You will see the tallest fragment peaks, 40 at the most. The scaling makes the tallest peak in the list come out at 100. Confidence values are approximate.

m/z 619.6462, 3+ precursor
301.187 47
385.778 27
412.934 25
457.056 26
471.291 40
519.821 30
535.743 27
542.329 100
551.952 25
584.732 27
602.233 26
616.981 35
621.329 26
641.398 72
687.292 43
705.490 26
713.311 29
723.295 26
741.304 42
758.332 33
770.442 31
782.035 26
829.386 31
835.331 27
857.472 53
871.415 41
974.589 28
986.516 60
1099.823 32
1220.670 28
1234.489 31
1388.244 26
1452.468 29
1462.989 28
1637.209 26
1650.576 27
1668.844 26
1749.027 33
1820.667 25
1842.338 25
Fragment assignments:
mz,ion
542.329,y6
641.398,y7
986.516,y10
857.472,y9
301.187,y3
687.292,b7
741.304,b8-NH3
871.415,b9
471.291,y5
758.332,b8
770.442,y8
Potential peptides:
#1 VGDATENALESEVAGLGPK, 99%
PTMs: none
Elemental formula: C78H129N21O31
Calculated mass: 1855.9163 Da
Intensity explained: 41%
Backbone bonds with an ion: 9 of 18
Protein: SAM domain-containing protein (CHLRE_10g419950v5, A0A2K3D937)
Location: 335-353
Protein's organism: Chlamydomonas reinhardtii
Stretches of unproven order: V1-N7, G15-L16, G17-K19

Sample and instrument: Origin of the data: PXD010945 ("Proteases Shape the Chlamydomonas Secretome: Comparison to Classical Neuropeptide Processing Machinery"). Sample source (organism): Chlamydomonas reinhardtii. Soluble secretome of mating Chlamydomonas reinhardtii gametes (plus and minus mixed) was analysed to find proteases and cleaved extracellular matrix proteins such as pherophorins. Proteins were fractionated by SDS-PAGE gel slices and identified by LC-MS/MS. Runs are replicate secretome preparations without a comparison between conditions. Recorded for this sample: material: soluble secretome of mating gametes; extract: SDS-PAGE gel slice, tryptic digest. The protease used was trypsin. The mass spectrometer was Orbitrap Fusion.